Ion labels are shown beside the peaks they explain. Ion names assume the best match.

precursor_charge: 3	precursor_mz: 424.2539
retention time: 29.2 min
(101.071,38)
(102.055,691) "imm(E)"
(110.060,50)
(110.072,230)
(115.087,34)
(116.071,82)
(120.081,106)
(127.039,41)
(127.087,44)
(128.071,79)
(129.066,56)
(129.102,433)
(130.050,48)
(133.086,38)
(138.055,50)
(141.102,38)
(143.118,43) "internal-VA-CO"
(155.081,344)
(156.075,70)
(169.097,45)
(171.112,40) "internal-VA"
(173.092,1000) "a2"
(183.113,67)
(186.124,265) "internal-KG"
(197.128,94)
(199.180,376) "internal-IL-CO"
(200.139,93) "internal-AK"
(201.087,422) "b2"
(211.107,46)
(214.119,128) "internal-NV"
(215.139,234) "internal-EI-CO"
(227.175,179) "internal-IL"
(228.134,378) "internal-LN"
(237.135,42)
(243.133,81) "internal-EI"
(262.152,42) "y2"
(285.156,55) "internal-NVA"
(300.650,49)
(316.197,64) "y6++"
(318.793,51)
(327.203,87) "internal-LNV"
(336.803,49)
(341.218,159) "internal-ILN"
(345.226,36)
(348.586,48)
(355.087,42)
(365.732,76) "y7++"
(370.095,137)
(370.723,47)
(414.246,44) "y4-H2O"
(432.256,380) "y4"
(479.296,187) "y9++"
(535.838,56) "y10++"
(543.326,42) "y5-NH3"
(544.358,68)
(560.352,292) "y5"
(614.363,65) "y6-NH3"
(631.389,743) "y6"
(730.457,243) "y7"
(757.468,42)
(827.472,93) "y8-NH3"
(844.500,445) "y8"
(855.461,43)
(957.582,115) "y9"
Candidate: AEILNVAKGIRS
Confidence in the match: 0.99
Modifications: none; Molecular formula: C55H99N17O17; Theoretical neutral mass: 1269.7405 Da; Precursor mass error: -0.5 ppm; Taxon: Homo sapiens; Observed mass: 1269.740 Da

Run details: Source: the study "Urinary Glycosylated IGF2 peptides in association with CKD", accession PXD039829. The sample was prepared from Homo sapiens. Conditions of this sample: material: urine; method: CE-MS/MS, Orbitrap Velos, positive mode, HCD. The peptides were analyzed without enzymatic digestion.